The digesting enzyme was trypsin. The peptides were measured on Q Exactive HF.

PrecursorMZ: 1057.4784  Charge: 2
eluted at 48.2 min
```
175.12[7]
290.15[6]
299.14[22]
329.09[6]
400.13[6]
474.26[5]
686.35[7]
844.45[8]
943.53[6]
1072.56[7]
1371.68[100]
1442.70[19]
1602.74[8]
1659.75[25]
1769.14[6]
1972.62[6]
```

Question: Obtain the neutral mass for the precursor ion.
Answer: From (m/z − 1.00728) × 2 we get 2112.942 Da.

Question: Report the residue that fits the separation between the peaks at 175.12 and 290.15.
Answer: Measured gap 115.03 versus residue mass 115.03: a match to aspartate (D).

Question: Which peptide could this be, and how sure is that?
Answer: YYQGC(cam)APSDEVEQLAIDR 99%

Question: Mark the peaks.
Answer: 1371.68 is y12, 1659.75 is y15, 299.14 is a2, 1442.70 is y13, 844.45 is y7, 1602.74 is y14, 1072.56 is y9, 175.12 is y1, 686.35 is y12^2, 943.53 is y8, 290.15 is y2, 474.26 is y4

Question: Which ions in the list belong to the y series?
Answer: y1, y2, y4, y7, y8, y9, y12, y13, y14 and y15.